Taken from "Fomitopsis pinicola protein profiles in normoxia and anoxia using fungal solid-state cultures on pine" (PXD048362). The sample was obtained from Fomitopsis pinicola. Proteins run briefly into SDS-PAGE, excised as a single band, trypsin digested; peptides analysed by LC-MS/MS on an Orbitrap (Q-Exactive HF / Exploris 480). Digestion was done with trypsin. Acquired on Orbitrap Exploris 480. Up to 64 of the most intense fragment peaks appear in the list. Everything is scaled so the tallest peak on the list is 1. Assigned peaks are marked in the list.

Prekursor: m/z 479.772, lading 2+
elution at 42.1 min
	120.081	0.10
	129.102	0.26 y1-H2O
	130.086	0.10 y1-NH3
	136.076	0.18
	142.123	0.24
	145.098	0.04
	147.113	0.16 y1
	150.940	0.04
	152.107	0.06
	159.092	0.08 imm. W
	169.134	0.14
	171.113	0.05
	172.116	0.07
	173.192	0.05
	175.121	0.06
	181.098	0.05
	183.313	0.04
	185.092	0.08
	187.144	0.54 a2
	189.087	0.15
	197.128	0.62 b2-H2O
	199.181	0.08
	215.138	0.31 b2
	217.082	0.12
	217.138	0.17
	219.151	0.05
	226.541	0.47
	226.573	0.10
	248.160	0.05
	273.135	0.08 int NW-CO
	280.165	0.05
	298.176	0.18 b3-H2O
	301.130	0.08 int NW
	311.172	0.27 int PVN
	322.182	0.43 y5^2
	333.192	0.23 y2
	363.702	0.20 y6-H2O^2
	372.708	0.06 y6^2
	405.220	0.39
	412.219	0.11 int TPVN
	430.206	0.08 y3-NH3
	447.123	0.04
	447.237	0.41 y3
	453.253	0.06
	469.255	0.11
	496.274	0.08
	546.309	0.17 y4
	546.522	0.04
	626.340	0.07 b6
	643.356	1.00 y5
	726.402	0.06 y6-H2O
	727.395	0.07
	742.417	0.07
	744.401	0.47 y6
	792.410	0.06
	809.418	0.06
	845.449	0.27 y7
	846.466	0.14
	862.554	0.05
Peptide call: ITTPVNWK
Confidence: very high, 99%
Other contenders: -
PTMs: none
Explained intensity: 63%
Bond coverage: 7 of 7
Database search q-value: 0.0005
Protein: Thioredoxin domain-containing protein (FOMPIDRAFT_1025585, S8DRG3)